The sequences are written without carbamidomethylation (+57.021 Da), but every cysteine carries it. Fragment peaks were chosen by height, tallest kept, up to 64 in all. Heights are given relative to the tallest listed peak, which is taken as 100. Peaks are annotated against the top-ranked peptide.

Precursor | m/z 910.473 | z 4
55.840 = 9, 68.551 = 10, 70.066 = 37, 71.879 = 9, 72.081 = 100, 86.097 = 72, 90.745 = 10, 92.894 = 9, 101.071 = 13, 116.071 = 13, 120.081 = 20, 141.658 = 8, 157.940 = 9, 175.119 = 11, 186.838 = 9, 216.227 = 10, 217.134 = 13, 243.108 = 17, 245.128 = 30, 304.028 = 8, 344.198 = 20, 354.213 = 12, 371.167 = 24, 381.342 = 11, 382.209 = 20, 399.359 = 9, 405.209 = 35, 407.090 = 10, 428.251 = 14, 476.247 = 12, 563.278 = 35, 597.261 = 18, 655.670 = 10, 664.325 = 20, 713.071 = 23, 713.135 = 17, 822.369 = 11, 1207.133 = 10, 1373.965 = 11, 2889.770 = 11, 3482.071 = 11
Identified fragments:
* 175.12 = y1
* 405.21 = y3
* 476.25 = y4
* 563.28 = y5
* 664.33 = y6
* 243.11 = b2
* 371.17 = b3
* 597.26 = b5
* 822.37 = b8
* 217.13 = int PF-CO
* 245.13 = int PF
* 344.20 = int PFV
* 382.21 = int PGNL
* 70.07 = immonium P
* 72.08 = immonium V
* 86.10 = immonium L/I
* 101.07 = immonium Q
* 120.08 = immonium F
Shortlist:
* NQQPEPGAAPFVPGNLPLSTVLSLVVDSFTSATER, probability 90%
PTMs: none
Formula: C162H256N42O53
Backbone bonds with an ion: 9 of 34
Protein match: Proteasome subunit beta (CNAG_05865, J9VU93)
Taxon: Cryptococcus neoformans
Observed mass: 3637.863 Da

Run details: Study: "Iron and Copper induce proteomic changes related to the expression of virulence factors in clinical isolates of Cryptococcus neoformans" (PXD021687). Sample organism: Cryptococcus neoformans VNI. The sample: strain: clinical isolate 2807 (VNI); material: cytoplasmic protein extract of yeast cells; medium: minimal medium. Cleavage enzyme: trypsin. The experiment used Q Exactive HF as its mass spectrometer.